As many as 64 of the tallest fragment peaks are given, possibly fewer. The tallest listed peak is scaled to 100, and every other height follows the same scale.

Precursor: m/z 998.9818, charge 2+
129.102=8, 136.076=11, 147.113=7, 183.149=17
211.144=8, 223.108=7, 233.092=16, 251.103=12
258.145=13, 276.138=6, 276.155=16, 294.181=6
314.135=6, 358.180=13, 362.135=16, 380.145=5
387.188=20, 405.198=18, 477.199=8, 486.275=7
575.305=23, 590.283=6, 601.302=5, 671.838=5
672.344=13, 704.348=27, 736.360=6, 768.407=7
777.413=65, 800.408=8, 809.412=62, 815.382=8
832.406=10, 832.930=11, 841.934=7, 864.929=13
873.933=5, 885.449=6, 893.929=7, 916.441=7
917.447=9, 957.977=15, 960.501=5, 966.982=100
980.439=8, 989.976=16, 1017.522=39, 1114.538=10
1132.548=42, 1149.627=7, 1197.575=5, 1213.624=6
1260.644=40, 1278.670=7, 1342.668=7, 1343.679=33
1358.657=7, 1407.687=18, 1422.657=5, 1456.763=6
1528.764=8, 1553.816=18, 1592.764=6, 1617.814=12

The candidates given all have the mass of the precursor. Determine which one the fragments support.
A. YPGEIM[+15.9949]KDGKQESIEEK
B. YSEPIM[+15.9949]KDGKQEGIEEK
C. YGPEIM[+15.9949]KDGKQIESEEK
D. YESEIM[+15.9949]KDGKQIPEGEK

Option B: YSEPIM[+15.9949]KDGKQEGIEEK.

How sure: near certain, 99%
Peak labels:
| m/z | ion |
|---|---|
| 147.113 | y1 |
| 276.155 | y2 |
| 405.198 | y3 |
| 575.305 | y5 |
| 704.348 | y6 |
| 832.406 | y7 |
| 960.501 | y8 |
| 1017.522 | y9 |
| 1132.548 | y10 |
| 1260.644 | y11 |
| 1407.687 | y12 |
| 1617.814 | y14 |
| 809.412 | y14^2 |
| 873.933 | y15^2 |
| 917.447 | y16^2 |
| 251.103 | b2 |
| 380.145 | b3 |
| 477.199 | b4 |
| 590.283 | b5 |
| 980.439 | b8 |
| 1422.657 | b12 |
| 1592.764 | b14 |
| 129.102 | y1-H2O |
| 258.145 | y2-H2O |
| 387.188 | y3-H2O |
| 815.382 | y7-NH3 |
| 1114.538 | y10-H2O |
| 1343.679 | y12-CH4SO |
| 1456.763 | y13-CH4SO |
| 1553.816 | y14-CH4SO |
| 777.413 | y14-CH4SO^2 |
| 800.408 | y14-H2O^2 |
| 841.934 | y15-CH4SO^2 |
| 864.929 | y15-H2O^2 |
| 885.449 | y16-CH4SO^2 |
| 233.092 | b2-H2O |
| 362.135 | b3-H2O |
| 916.441 | b8-CH4SO |
| 1358.657 | b12-CH4SO |
| 1528.764 | b14-CH4SO |
| 223.108 | a2 |
| 966.982 | precursor-CH4SO^2 |
| 989.976 | precursor-H2O^2 |
| 183.149 | internal-PI-CO |
| 211.144 | internal-PI |
| 276.138 | internal-M[+15.9949]K |
| 314.135 | internal-SEP |
| 358.180 | internal-PIM[+15.9949] |
| 486.275 | internal-PIM[+15.9949]K |
| 601.302 | internal-PIM[+15.9949]KD |
| 136.076 | immonium Y |